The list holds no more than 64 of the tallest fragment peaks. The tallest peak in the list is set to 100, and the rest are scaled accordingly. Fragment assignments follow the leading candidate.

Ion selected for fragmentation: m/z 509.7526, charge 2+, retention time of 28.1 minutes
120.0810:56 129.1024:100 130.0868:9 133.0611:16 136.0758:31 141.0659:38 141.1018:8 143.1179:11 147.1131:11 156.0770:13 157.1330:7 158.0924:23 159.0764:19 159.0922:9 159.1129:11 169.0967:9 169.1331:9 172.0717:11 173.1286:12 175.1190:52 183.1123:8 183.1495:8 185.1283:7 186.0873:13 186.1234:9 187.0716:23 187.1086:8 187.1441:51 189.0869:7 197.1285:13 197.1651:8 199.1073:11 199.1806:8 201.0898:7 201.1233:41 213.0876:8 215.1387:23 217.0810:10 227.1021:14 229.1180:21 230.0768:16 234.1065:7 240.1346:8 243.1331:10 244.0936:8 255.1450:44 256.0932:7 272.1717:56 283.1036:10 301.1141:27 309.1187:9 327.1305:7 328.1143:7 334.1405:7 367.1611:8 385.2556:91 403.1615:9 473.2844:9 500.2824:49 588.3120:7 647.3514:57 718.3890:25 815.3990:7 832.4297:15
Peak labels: {"385.2556": "y3", "647.3514": "y5", "120.0810": "imm(F)", "272.1717": "y2", "175.1190": "y1", "500.2824": "y4", "255.1450": "y2-NH3", "201.1233": "internal DI-CO", "301.1141": "b3", "718.3890": "y6", "187.0716": "b2", "158.0924": "y1-NH3", "229.1180": "internal DI", "159.0764": "a2", "230.0768": "internal DN", "832.4297": "y7", "186.0873": "internal NA", "283.1036": "b3-H2O", "815.3990": "y7-NH3", "334.1405": "internal AFD"}
First choice: ADNAFDIPR
Certainty: 0.99
Close rivals: none close
Mods: none; Formula: C44H67N13O15; Error: +2.6 ppm; Share of listed intensity explained: 52%; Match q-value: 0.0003; Protein match: Uncharacterized protein (AA0117_g6518, A0A177DJJ2); Neutral mass: 1017.491 Da

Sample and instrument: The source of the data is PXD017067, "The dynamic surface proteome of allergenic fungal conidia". Recorded for this sample: organism: Alternaria alternata; material: resting conidia. The proteins underwent trypsin digestion. MS/MS acquired on Q Exactive.